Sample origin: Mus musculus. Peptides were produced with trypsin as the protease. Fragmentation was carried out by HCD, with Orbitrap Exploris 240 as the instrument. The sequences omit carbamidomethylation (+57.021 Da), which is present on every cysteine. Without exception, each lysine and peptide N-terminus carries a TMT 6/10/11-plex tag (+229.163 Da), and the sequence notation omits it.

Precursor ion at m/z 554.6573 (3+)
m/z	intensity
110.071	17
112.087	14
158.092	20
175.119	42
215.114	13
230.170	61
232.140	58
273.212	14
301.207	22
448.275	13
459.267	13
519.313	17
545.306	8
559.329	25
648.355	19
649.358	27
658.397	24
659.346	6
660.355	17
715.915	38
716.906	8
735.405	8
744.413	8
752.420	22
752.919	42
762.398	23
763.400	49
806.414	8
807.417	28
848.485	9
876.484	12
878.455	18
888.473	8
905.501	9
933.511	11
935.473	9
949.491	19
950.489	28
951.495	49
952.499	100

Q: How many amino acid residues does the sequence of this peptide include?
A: Residues: 12.

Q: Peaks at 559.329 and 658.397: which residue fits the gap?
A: Taking the difference yields 99.068, in agreement with valine (V), residue mass 99.068.

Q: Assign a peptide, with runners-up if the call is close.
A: LSEVVGSGKDGR, 0.99

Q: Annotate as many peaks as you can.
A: 112.09: immonium R-NH3, 158.09: y1-NH3, 175.12: y1, 215.11: y2-NH3, 230.17: cleaved tag, 232.14: y2, 559.33: b3, 658.40: b4, 660.36: y11(2+), 715.92: b10(2+), 848.49: y6, 888.47: y7-NH3, 905.50: y7
Probable co-eluting peptide: AFAENLGR, charge 2, m/z 553.81; its peaks: 448.28: b2, 459.27: y4, 519.31: b3, 648.36: b4, 659.35: y6, 762.40: b5, 806.41: y7